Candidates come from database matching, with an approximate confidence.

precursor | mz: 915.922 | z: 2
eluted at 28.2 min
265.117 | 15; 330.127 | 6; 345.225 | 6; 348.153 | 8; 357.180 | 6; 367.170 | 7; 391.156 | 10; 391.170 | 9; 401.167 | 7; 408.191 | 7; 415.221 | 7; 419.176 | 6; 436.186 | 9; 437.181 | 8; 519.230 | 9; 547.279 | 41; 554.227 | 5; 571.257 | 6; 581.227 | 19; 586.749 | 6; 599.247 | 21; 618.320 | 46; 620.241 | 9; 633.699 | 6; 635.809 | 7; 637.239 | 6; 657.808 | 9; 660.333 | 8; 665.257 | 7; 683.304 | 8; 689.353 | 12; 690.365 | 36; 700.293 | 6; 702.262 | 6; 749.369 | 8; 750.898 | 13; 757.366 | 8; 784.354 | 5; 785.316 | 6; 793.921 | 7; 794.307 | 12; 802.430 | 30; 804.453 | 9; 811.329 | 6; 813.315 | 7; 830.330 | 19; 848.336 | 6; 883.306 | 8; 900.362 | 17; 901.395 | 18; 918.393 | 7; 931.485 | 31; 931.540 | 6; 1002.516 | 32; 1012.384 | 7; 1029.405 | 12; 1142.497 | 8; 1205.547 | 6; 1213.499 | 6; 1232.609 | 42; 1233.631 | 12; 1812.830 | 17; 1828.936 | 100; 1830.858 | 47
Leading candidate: GNYTYTEAELAAGANTGK
Conf.: high, 99%
Alternatives: n/a
Modifications: none | Elemental formula: C78H119N21O30 | Calculated monoisotopic mass: 1829.8432 Da | Intensity explained: 39% | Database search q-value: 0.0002 | Source protein: Vitamin B12 receptor (CCNA_01826, A0A0H3C7I0) | Protein's organism: Caulobacter vibrioides | Neutral mass: 1829.829 Da | Termini: one end was not made by the enzyme
Assignments: 330.127 (EAE internal), 436.186 (b4+), 547.279 (y6+), 581.227 (b5-H2O+), 599.247 (b5+), 618.320 (y7+), 689.353 (y8+), 700.293 (b6+), 802.430 (y9+), 811.329 (b7-H2O+), 900.362 (b8+), 931.485 (y10+), 1002.516 (y11+), 1012.384 (b9-NH3+), 1029.405 (b9+), 1142.497 (b10+), 1232.609 (y13+)

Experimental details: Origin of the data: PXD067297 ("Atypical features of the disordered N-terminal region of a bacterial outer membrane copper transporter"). Sample organism: Caulobacter vibrioides NA1000. Recorded for this sample: strain: NA1000; medium: PYE. The peptides result from digestion with trypsin. The mass spectrometer used for acquisition was timsTOF Pro.